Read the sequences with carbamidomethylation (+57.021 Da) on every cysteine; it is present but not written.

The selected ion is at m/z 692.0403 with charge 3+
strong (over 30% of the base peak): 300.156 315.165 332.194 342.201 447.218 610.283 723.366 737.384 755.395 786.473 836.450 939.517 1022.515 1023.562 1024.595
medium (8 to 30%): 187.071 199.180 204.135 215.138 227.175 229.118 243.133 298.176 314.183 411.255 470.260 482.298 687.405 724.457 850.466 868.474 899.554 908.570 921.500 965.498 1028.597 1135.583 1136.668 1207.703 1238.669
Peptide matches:
1. SPLIADGTLAIGELLYDQGK (near certain)
Modified residues: none | Calculated monoisotopic mass: 2073.0994 Da | Intensity explained: 74% | Cleavages seen: 14 of 19 | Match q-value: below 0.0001 | Source protein: Adventurous gliding motility protein U (agmU, Q6MMZ1)
Interpreted peaks:
  187.071 int. AD
  199.180 int. LI-CO
  204.135 y2
  215.138 int. TL
  227.175 int. LI
  243.133 int. EL
  298.176 b3
  300.156 int. IAD
  314.183 y3-H2O
  315.165 y3-NH3
  332.194 y3
  411.255 b4
  447.218 y4
  482.298 b5
  610.283 y5
  723.366 y6
  737.384 b8-H2O
  755.395 b8
  836.450 y7
  850.466 b9-H2O
  868.474 b9
  921.500 b10-H2O
  939.517 b10
  965.498 y8
  1022.515 y9
  1135.583 y10
  1238.669 b13

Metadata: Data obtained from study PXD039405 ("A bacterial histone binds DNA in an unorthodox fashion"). Recorded for this sample: organism: Bdellovibrio bacteriovorus; material: cells; extract: whole cell extract; method: Q Exactive, HCD, 120 min gradient. Protein digestion was performed with trypsin. Fragmentation type: HCD.